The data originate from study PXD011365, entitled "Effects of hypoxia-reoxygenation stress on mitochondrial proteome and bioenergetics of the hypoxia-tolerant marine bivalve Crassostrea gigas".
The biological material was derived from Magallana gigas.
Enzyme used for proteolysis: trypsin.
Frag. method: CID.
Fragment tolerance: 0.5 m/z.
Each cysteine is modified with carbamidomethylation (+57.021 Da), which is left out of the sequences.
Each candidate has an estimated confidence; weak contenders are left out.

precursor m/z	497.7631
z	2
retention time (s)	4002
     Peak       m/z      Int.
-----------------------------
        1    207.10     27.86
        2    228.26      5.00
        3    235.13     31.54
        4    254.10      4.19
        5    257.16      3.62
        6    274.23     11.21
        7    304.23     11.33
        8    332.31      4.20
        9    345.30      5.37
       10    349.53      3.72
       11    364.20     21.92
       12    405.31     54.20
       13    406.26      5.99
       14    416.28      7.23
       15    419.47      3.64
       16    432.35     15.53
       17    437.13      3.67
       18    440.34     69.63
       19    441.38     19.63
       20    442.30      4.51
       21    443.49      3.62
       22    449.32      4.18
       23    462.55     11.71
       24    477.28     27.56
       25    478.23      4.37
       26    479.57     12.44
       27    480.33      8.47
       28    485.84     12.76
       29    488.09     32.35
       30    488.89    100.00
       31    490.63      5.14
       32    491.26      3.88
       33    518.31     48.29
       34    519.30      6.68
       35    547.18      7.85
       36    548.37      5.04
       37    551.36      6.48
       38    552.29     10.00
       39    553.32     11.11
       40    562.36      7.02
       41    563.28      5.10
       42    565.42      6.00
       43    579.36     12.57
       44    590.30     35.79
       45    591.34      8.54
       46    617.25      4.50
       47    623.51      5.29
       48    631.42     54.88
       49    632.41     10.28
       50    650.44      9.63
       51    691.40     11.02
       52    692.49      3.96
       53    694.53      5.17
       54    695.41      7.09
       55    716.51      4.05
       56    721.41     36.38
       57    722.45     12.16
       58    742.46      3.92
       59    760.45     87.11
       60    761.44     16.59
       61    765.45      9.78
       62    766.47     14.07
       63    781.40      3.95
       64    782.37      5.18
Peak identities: 304.23 (y2 +ER) | 405.31 (y3 +T) | 518.31 (y4 +L) | 631.42 (y5 +L) | 760.45 (y6 +E) | 462.55 (y7++ +Y) | 235.13 (b2 +AY) | 364.20 (b3 +E) | 477.28 (b4 +L) | 590.30 (b5 +L) | 691.40 (b6 +T) | 742.46 (y6-H2O) | 207.10 (a2) | 449.32 (a4) | 562.36 (a5) | 488.89 (parent-H2O++) | 406.26 (y3 M+1) | 478.23 (b4 M+1) | 519.30 (y4 M+1) | 591.34 (b5 M+1) | 632.41 (y5 M+1) | 692.49 (b6 M+1) | 761.44 (y6 M+1)
Match: AYELLTER
Reliability: high
Close rivals: none in contention
Modifications: none | Calculated monoisotopic mass: 993.5131 Da | Precursor mass error: -1.5 ppm | Intensity explained: 59% | Bond coverage: 6 of 7 | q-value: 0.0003 | Taxon: Magallana gigas | Precursor neutral mass: 993.512 Da | Stretches of unproven order: E7-R8